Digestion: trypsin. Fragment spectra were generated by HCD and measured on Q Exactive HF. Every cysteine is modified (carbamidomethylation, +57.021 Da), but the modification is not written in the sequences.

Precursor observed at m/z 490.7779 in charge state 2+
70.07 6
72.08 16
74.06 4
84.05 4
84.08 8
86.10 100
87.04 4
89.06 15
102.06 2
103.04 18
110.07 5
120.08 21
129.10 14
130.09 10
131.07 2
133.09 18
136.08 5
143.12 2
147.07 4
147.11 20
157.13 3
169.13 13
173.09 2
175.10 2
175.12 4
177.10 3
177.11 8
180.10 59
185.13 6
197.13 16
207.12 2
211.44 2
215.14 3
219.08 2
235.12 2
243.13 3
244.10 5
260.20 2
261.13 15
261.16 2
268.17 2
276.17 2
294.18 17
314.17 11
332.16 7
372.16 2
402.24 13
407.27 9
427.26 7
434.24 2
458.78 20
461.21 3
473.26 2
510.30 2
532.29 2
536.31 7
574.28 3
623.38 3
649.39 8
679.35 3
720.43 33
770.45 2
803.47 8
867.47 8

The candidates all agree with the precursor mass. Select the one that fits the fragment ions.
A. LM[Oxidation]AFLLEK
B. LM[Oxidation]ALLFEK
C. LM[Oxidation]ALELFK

LM[Oxidation]ALELFK, option C.

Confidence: secure, 99%
Ions assigned: 147.11 -> y(1); 294.18 -> y(2); 407.27 -> y(3); 536.31 -> y(4); 649.39 -> y(5); 720.43 -> y(6); 867.47 -> y(7); 434.24 -> y(7)++; 261.13 -> b(2); 332.16 -> b(3); 129.10 -> y(1)-H2O; 130.09 -> y(1)-NH3; 276.17 -> y(2)-H2O; 803.47 -> y(7)-CH4SO; 402.24 -> y(7)-CH4SO++; 197.13 -> b(2)-CH4SO; 268.17 -> b(3)-CH4SO; 510.30 -> b(5)-CH4SO; 623.38 -> b(6)-CH4SO; 770.45 -> b(7)-CH4SO; 458.78 -> precursor-CH4SO++; 157.13 -> internal-AL-CO; 185.13 -> internal-AL; 215.14 -> internal-LE-CO; 219.08 -> internal-M[Oxidation]A; 243.13 -> internal-LE; 314.17 -> internal-ALE; 427.26 -> internal-ALEL; 461.21 -> internal-M[Oxidation]ALE; 84.05 -> immonium E-H2O; 84.08 -> immonium K-NH3; 86.10 -> immonium L/I; 102.06 -> immonium E; 120.08 -> immonium F